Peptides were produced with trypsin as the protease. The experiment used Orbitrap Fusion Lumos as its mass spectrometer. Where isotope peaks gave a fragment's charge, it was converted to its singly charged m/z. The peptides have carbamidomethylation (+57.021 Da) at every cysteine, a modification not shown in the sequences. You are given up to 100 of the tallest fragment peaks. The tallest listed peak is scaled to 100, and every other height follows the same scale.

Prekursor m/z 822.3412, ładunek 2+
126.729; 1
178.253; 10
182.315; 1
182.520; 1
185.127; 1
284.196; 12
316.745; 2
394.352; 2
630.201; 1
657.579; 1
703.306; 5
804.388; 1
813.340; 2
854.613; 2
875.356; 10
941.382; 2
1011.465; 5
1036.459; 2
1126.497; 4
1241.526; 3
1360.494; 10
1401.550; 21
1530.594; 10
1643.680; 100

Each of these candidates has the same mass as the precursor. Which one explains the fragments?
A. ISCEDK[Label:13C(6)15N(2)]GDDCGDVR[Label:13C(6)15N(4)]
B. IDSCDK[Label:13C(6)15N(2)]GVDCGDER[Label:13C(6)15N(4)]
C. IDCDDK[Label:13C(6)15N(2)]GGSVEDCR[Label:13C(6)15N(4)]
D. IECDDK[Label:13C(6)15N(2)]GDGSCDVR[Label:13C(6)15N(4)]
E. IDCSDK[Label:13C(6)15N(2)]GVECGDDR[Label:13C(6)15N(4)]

D

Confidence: secure, 99%
Peak identities: 185.127 is y1 | 284.196 is y2 | 703.306 is y6 | 813.340 is precursor-H2O(2+) | 875.356 is y8 | 941.382 is b8 | 1011.465 is y9 | 1126.497 is y10 | 1241.526 is y11 | 1360.494 is b12 | 1401.550 is y12 | 1530.594 is y13 | 1643.680 is precursor